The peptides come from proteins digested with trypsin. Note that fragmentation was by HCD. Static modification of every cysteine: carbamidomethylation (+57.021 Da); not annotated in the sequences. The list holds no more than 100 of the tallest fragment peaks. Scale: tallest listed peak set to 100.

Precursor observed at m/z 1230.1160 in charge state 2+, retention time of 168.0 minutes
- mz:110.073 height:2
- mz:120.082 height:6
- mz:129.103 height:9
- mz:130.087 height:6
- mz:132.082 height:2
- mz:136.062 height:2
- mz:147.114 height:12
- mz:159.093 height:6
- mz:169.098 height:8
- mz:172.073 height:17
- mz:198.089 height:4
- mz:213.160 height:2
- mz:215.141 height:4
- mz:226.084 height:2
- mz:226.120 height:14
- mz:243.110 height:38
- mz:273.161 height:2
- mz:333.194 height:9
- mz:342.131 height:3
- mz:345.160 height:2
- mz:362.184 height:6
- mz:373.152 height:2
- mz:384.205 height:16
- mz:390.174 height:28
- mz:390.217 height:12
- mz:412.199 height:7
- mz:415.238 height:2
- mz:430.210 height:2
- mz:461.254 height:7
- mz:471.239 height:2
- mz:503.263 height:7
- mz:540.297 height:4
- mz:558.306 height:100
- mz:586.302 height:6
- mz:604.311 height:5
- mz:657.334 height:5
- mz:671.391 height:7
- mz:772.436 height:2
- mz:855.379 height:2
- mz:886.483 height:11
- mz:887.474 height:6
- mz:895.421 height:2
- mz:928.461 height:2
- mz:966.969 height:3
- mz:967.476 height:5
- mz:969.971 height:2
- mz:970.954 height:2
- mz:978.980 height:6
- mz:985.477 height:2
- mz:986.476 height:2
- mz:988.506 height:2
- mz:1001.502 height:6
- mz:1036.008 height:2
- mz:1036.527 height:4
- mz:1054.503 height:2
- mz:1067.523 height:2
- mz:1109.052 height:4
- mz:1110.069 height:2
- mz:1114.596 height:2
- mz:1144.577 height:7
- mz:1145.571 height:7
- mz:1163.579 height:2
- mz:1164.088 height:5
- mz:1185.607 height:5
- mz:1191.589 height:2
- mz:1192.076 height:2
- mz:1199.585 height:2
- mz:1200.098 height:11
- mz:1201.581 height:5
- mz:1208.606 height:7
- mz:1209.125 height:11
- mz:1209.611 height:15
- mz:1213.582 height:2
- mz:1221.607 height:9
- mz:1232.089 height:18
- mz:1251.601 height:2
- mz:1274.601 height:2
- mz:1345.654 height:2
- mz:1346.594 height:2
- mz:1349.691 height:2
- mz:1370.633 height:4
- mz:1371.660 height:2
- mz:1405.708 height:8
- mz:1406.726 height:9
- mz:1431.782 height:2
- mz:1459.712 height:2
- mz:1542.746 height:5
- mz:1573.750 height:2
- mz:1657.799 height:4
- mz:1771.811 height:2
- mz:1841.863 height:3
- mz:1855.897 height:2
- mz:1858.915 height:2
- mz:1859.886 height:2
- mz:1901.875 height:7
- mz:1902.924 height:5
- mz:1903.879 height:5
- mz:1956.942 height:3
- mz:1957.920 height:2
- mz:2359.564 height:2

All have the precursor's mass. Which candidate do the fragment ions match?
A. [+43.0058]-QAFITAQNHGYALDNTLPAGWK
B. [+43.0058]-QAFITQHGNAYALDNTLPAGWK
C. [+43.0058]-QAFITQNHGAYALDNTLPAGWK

Candidate A, [+43.0058]-QAFITAQNHGYALDNTLPAGWK. The b and y ion matches total 28 for A, 25 for B and 25 for C.

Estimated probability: 0.99
Ions assigned: 110.073: immonium H | 120.082: immonium F | 129.103: y(1)-H2O+ | 130.087: y(1)-NH3+ | 147.114: y(1)+ | 159.093: immonium W | 169.098: PA internal | 172.073: b(1)+ | 215.141: IT internal | 226.084: b(2)-NH3+ | 226.120: PAG internal | 243.110: b(2)+ | 333.194: y(2)+ | 362.184: a(3)+ | 373.152: b(3)-NH3+ | 390.174: b(3)+ | 390.217: y(3)+ | 412.199: PAGW internal | 461.254: y(4)+ | 503.263: b(4)+ | 558.306: y(5)+ | 586.302: b(5)-H2O+ | 604.311: b(5)+ | 657.334: b(6)-H2O+ | 671.391: y(6)+ | 772.436: y(7)+ | 886.483: y(8)+ | 928.461: y(17)++ | 969.971: y(18)-H2O++ | 978.980: y(18)++ | 1001.502: y(9)+ | 1054.503: b(9)+ | 1109.052: y(20)++ | 1114.596: y(10)+ | 1144.577: y(21)++ | 1185.607: y(11)+ | 1221.607: prec-NH3++ | 1274.601: b(11)+ | 1345.654: b(12)+ | 1405.708: y(13)+ | 1542.746: y(14)+ | 1573.750: b(14)+ | 1771.811: b(16)-NH3+ | 1855.897: y(17)+ | 1956.942: y(18)+